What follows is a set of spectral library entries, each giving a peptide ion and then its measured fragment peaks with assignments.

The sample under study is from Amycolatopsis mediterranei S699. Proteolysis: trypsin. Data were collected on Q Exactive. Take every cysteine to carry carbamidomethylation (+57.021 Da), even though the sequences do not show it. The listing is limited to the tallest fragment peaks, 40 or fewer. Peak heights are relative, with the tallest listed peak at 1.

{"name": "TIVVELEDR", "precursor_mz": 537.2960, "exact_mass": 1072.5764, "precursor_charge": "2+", "ms2": [[84.045,0.02,"immonium E-H2O"],[84.081,0.01],[86.097,0.13,"immonium L/I"],[101.071,0.05],[110.071,0.02],[120.081,0.02],[129.102,0.02],[142.122,0.02],[143.117,0.03],[158.092,0.01,"y1-NH3"],[169.134,0.02],[171.149,0.11,"internal-VV-CO"],[175.119,0.16,"y1"],[183.149,0.05],[185.164,0.02],[187.144,1.00,"a2"],[187.870,0.01],[197.128,0.01,"b2-H2O"],[199.144,0.06,"internal-VV"],[201.123,0.01,"internal-VE-CO"],[208.365,0.02],[211.144,0.01],[215.139,0.43,"b2"],[229.118,0.02,"internal-VE"],[269.186,0.01],[273.119,0.01,"y2-NH3"],[290.145,0.07,"y2"],[314.207,0.09,"b3"],[328.187,0.02,"internal-VVE"],[419.186,0.04,"y3"],[445.740,0.03],[515.247,0.01,"y4-NH3"],[532.271,0.13,"y4"],[643.303,0.04,"y5-H2O"],[661.314,0.25,"y5"],[680.336,0.07],[760.382,0.36,"y6"],[793.425,0.02],[859.450,0.60,"y7"],[890.469,0.02]]}
How sure: very strong, 99%

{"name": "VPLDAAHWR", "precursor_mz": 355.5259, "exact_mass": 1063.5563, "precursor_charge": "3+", "ms2": [[86.097,0.71,"immonium L/I"],[89.017,0.10],[91.058,0.09],[101.072,0.08],[103.039,0.53],[110.071,0.09,"immonium H"],[140.005,0.08],[154.086,0.11],[175.118,0.08,"y1"],[183.148,0.16],[197.129,0.10,"b2"],[207.672,0.50],[207.696,0.12],[264.207,1.00],[270.079,0.32],[285.009,0.47],[361.196,0.08,"y2"],[378.184,0.10,"y6 2+"],[498.262,0.09,"y3"],[755.355,0.27,"y6"]]}
How sure: very strong, 99%